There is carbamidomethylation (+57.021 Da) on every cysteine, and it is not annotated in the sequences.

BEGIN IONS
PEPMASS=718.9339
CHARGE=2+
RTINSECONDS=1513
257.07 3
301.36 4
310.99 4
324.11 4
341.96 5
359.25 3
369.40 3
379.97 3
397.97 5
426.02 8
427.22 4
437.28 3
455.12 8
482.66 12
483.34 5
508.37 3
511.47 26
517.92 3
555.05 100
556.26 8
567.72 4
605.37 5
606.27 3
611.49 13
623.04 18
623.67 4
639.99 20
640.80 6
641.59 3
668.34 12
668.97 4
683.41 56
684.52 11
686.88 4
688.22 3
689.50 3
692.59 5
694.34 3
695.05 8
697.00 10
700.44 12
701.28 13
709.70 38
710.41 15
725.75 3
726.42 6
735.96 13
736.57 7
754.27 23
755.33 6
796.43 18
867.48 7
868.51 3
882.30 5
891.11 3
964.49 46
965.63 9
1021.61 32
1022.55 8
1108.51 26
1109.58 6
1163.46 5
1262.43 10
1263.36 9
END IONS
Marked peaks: 359.25 [y3], 683.41 [y6], 796.43 [y7], 867.48 [y8], 964.49 [y9], 482.66 [y9^2+], 1021.61 [y10], 511.47 [y10^2+], 1108.51 [y11], 611.49 [y12^2+], 639.99 [y13^2+], 668.34 [y14^2+], 754.27 [b9], 882.30 [b10], 1262.43 [b14], 310.99 [b4-18], 397.97 [b5-18], 455.12 [b6-18], 555.05 [y5 or y11^2+], 709.70 [parent-18^2+], 684.52 [y6 iso1], 755.33 [b9 iso1], 868.51 [y8 iso1], 965.63 [y9 iso1], 1022.55 [y10 iso1], 1109.58 [y11 iso1], 1263.36 [b14 iso1]
Assignment: TGGLSGPAIKPVAIR 0.99
PTMs: none; Molecular formula: C64H113N19O18; Calculated mass: 1435.8511 Da; Precursor mass error: +1.5 ppm; Intensity explained: 71%; Protein: Dihydroorotate dehydrogenase (pyrD, A0A2T5IL19); Residues: 212-226; Protein's organism: Trichococcus patagoniensis; Observed mass: 1435.853 Da; Order not shown by the fragments: P11-V12, A13-I14

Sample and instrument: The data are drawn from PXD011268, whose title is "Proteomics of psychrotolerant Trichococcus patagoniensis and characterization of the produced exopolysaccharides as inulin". Species: Trichococcus patagoniensis. Cleavage enzyme: trypsin. Fragmentation was carried out by CID, with LTQ Orbitrap as the instrument. MS2 resolution: low (0.5 m/z tolerance).